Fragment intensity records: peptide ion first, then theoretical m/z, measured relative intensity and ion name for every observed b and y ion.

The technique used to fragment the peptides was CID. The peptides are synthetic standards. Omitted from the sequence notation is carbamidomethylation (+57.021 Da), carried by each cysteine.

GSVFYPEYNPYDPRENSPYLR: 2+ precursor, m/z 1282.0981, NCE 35
749.394  10 y6
892.424  20 y14++
943.420  20 b8
1057.463  40 b9
1131.591  999 y9
1432.606  260 b12
1506.734  10 y12

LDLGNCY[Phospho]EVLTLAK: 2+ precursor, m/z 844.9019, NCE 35
331.234  70 y3
342.202  20 b3
399.224  20 b4
432.282  240 y4
513.267  40 b5
545.366  180 y5
588.772  20 y9++
644.434  80 y6
645.794  70 y10++
673.297  30 b6
674.304  210 y11++
730.846  999 y12++
773.477  70 y7
788.360  100 y13++
916.327  30 b7
1016.506  130 y8
1045.370  30 b8
1144.438  80 b9
1176.537  180 y9
1257.522  90 b10
1290.580  110 y10
1347.601  250 y11
1358.570  50 b11
1471.654  30 b12
1542.691  30 b13

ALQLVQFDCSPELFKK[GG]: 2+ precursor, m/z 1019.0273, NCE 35
313.187  180 b3
389.251  380 y2
426.271  330 b4
525.340  380 b5
536.319  450 y3
649.403  260 y4
653.398  140 b6
692.832  20 y10++
756.861  30 y11++
778.446  50 y5
800.466  210 b7
806.395  90 y12++
862.937  100 y13++
875.499  859 y6
888.953  30 b15++
915.493  160 b8
926.967  170 y14++
962.531  999 y7
983.509  50 y15++
1075.524  100 b9
1122.561  589 y8
1162.556  190 b10
1237.588  769 y9
1259.609  10 b11
1384.657  859 y10
1388.651  90 b12
1501.736  150 b13
1512.715  719 y11
1611.784  340 y12
1648.804  200 b14
1724.868  100 y13
1776.899  60 b15

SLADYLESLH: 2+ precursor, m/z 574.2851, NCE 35
201.123  170 b2
269.161  20 y2
272.160  80 b3
356.193  180 y3
387.187  90 b4
474.227  80 y8++
485.235  300 y4
530.769  30 y9++
550.251  140 b5
598.320  310 y5
663.335  130 b6
761.383  220 y6
792.377  130 b7
876.410  310 y7
879.409  20 b8
947.447  999 y8
992.494  20 b9

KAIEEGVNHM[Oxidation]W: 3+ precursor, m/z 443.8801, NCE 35
205.097  80 y1
286.158  20 b5++
302.121  120 y4++
313.223  40 b3
314.669  70 b6++
352.133  140 y2
364.203  250 b7++
380.166  110 y6++
421.224  40 b8++
489.191  70 y3
509.208  20 y8++
563.271  280 b10++
565.750  20 y9++
571.309  110 b5
601.269  30 y10++
603.234  999 y4
628.330  589 b6
702.303  40 y5
727.398  60 b7
759.324  40 y6

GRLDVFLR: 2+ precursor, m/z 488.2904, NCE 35
175.119  210 y1
214.130  100 b2
271.158  80 b5++
288.203  50 y2
327.214  20 b3
344.692  40 b6++
401.235  10 b7++
435.271  140 y3
442.241  959 b4
459.780  110 y7++
534.340  999 y4
541.309  110 b5
649.367  230 y5
688.378  300 b6
762.451  310 y6
801.462  370 b7

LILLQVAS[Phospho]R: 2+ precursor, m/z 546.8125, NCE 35
175.119  50 y1
227.175  649 b2
320.644  20 y5++
340.259  539 b3
342.117  190 y2
413.154  190 y3
433.728  300 y7++
453.344  390 b4
490.270  100 y8++
512.223  350 y4
581.402  220 b5
640.281  130 y5
680.471  270 b6
751.508  180 b7
753.365  519 y6
866.450  999 y7
918.506  30 b8
979.534  20 y8